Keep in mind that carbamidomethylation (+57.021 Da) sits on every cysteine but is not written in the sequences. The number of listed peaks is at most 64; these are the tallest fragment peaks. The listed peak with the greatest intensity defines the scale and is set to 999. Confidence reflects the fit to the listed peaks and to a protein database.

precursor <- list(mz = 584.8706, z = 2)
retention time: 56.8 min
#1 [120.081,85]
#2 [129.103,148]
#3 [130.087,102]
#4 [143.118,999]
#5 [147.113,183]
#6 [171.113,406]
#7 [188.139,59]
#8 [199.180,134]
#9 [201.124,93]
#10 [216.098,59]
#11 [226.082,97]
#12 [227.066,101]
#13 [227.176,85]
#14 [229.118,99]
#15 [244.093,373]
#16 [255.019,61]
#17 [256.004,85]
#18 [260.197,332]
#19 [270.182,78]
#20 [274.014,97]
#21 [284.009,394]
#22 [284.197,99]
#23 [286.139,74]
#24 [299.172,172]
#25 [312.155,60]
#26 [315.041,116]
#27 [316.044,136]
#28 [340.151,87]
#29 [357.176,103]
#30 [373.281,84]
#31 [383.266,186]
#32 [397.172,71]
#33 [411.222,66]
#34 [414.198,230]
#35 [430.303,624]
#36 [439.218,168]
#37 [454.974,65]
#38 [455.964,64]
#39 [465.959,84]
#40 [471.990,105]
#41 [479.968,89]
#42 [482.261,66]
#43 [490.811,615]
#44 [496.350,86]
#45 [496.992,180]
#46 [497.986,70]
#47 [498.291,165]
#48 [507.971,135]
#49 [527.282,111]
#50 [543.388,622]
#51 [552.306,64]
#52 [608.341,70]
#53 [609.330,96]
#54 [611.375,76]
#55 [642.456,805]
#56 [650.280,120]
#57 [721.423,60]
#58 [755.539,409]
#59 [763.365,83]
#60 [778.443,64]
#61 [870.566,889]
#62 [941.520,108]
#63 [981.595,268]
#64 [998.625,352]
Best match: GLQDIVIGIIK
Confidence: high
Calculated monoisotopic mass: 1167.7227 Da | Error: +3.4 ppm | Share of listed intensity explained: 74% | Cleavages seen: 9 of 10 | Protein match: Guanylate cyclase soluble subunit beta-1 (GUCY1B1, Q02153) | Organism: Homo sapiens | Order not shown by the fragments: G1-L2
Assigned peaks: 143.118: a2 | 870.566: y8 | 642.456: y6 | 430.303: y4 | 543.388: y5 | 490.811: y9-H2O++ | 755.539: y7 | 171.113: b2 | 244.093: internal QD | 998.625: y9 | 260.197: y2 | 981.595: y9-NH3 | 414.198: b4 | 383.266: internal IVIG | 147.113: y1 | 299.172: b3 | 129.103: y1-H2O | 199.180: internal II-CO | 527.282: b5 | 357.176: internal LQD | 130.087: y1-NH3 | 284.197: internal IGI | 229.118: internal DI | 609.330: b6-NH3 | 201.124: internal DI-CO | 227.176: internal II | 373.281: y3 | 270.182: internal VIG | 397.172: b4-NH3 | 608.341: b6-H2O | 778.443: b8-H2O | 721.423: b7-H2O | 216.098: internal QD-CO

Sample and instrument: This sample is of Homo sapiens origin. The technique used to fragment the peptides was HCD.